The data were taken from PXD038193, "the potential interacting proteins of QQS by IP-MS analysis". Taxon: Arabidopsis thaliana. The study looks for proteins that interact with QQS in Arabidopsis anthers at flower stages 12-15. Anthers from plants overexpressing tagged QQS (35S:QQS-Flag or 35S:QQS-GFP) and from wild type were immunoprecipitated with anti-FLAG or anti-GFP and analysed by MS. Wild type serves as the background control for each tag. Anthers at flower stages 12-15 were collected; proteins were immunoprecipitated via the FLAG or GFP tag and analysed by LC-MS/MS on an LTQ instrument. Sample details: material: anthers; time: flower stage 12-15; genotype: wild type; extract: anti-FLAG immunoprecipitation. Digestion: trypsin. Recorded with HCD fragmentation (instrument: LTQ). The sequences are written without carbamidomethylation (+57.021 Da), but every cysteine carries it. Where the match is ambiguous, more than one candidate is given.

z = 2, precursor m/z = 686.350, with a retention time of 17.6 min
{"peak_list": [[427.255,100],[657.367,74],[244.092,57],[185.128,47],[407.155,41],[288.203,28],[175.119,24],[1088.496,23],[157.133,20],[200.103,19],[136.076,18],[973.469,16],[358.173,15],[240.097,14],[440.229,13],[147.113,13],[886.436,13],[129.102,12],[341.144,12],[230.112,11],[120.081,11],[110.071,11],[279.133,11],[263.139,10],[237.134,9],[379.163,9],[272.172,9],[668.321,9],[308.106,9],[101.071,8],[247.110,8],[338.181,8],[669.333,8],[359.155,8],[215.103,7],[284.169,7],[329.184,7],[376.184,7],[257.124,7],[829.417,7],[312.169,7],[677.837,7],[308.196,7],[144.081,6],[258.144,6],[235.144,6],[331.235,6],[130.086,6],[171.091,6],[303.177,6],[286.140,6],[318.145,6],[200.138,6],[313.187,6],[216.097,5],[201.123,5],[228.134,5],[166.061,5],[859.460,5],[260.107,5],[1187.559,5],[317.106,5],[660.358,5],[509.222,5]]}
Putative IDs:
1. LAVDSGGDPGSIQR - confident
Modifications: none; Molecular formula: C56H94N18O22; Theoretical neutral mass: 1370.6790 Da; Backbone bonds with an ion: 8 of 13; Measured neutral mass: 1370.685 Da
Matched peaks:
175.119 → y1
303.177 → y2
657.367 → y6
829.417 → y8
886.436 → y9
973.469 → y10
1088.496 → y11
1187.559 → y12
185.128 → b2
157.133 → a2
677.837 → prec-NH3^2+
258.144 → internal GSI
286.140 → internal AVD
317.106 → internal DSGG
329.184 → internal SIQ
359.155 → internal VDSG
101.071 → immonium Q